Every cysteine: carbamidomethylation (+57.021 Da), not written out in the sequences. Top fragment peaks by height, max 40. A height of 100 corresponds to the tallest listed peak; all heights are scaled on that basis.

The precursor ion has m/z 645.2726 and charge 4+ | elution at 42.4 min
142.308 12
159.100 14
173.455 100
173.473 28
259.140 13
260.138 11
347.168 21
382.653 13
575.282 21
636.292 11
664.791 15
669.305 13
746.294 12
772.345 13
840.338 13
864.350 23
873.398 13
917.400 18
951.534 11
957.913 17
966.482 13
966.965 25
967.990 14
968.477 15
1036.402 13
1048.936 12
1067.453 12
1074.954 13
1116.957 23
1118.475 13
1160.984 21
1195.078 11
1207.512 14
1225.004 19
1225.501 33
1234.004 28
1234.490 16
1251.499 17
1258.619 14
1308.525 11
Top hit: PSGTSQCEDGSAGGFQHLDM[Oxidation]HSEK (0.90)
Modifications: oxidation on M20; Monoisotopic mass: 2577.0496 Da; Error: +4.5 ppm; Share of listed intensity explained: 41%; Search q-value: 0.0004; Protein's organism: Mus musculus; Stretches of unproven order: P1-G3, T4-Q6, C7-E8, D9-G10, S11-G13, F15-L18, D19-H21
What each peak is: 259.140 -> c3, 260.138 -> z2, 347.168 -> z3, 575.282 -> c6, 636.292 -> z10(2+), 664.791 -> z11(2+), 746.294 -> z6, 772.345 -> z14(2+), 864.350 -> c8, 917.400 -> c18(2+), 1036.402 -> c10, 1116.957 -> c21(2+), 1160.984 -> z21(2+), 1225.004 -> c23(2+), 1225.501 -> c23(2+) 13C, 1251.499 -> c13, 1308.525 -> c14

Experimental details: The sample originates from Mus musculus. Experimental condition: run type: fraction series; strain: C57BL/6; material: cerebellum; extract: synaptosome fraction; treatment: DSSO cross-linking; fraction: SCX fraction 17. The digestion used trypsin. Recorded with ETD fragmentation (instrument: LTQ Orbitrap Elite).